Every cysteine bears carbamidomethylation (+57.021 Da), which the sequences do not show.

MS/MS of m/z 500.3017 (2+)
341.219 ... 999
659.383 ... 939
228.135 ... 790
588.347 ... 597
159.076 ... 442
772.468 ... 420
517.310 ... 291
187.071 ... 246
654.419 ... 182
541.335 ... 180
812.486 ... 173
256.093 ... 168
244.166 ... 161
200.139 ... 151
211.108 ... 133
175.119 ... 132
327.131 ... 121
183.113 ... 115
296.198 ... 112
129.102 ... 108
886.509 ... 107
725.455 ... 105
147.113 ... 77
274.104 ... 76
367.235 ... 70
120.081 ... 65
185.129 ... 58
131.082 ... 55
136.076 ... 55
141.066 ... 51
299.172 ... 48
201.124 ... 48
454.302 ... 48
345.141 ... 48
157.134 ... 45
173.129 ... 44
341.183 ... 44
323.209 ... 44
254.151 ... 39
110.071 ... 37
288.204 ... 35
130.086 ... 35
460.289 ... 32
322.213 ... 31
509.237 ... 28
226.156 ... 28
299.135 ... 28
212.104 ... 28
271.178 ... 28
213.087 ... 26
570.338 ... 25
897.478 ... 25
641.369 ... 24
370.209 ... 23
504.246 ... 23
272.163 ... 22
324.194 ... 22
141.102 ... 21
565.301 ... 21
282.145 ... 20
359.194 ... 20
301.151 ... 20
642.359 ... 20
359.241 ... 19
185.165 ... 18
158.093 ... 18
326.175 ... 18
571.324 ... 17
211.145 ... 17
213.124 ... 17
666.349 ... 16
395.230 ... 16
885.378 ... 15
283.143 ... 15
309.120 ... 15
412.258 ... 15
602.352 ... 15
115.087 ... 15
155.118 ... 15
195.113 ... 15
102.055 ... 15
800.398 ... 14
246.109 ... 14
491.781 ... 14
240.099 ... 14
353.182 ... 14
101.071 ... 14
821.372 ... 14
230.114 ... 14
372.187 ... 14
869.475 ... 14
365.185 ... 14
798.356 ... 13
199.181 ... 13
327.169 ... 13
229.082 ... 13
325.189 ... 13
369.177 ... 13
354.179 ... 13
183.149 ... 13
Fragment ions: nothing assigned
Best candidate: not identified
Neutral mass: 998.589 Da

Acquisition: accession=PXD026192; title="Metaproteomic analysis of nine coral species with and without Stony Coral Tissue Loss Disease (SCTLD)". Digestion: trypsin. The measurements were made on Orbitrap Fusion Lumos.